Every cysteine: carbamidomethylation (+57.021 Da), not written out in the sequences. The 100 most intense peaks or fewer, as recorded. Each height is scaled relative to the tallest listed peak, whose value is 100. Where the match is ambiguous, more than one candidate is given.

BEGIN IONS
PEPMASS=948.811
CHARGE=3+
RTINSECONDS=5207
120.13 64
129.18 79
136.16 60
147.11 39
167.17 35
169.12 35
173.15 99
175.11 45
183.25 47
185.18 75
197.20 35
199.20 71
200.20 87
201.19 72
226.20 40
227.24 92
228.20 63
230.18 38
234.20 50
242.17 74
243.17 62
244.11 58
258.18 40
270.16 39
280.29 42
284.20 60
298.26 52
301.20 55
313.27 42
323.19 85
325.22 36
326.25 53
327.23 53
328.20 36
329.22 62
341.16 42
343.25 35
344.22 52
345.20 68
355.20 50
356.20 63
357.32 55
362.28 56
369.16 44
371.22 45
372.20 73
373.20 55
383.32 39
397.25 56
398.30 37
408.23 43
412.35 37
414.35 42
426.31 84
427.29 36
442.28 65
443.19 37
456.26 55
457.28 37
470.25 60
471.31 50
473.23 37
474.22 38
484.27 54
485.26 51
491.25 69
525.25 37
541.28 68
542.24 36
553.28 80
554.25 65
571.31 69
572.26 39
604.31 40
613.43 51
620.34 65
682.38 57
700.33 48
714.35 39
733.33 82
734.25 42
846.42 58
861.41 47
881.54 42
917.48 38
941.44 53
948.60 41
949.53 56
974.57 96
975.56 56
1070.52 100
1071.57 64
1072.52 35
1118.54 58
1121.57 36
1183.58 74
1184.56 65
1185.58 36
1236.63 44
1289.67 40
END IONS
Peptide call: [Gln->pyro-Glu]-QPNFTEKLELPSLQDFGALLEEQSK
Estimated probability: 99%
Other contenders: none in contention
Modifications: cyclisation to pyroglutamate on the N-terminus
Formula: C128H198N30O43
Share of listed intensity explained: 28%
Source protein: Pyruvate dehydrogenase E1 component (aceE, P0AFG9)
Location: 467-491
Species: Escherichia coli
Observed mass: 2843.411 Da
Assignments: 120.13 [F immonium], 129.18 [y1-18], 147.11 [y1], 234.20 [y2], 323.19 [b3], 362.28 [y3], 470.25 [b4], 491.25 [y4], 571.31 [b5], 620.34 [y5], 700.33 [b6], 733.33 [y6], 734.25 [y6+i], 846.42 [y7], 917.48 [y8], 941.44 [b8], 974.57 [y9], 975.56 [y9+i], 1070.52 [b9], 1071.57 [b9+i], 1121.57 [y10], 1183.58 [b10], 1184.56 [b10+i], 1236.63 [y11]

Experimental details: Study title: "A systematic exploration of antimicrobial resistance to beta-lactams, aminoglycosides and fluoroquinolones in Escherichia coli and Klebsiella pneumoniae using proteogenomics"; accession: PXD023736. Biological source: Escherichia coli. Recorded for this sample: material: cell pellet; medium: Mueller-Hinton II broth; time: overnight culture. Proteins were proteolysed with trypsin. For these measurements the instrument was Orbitrap Fusion Lumos and fragmentation was done by HCD. Fragment masses are of low resolution, good to about 0.5 m/z.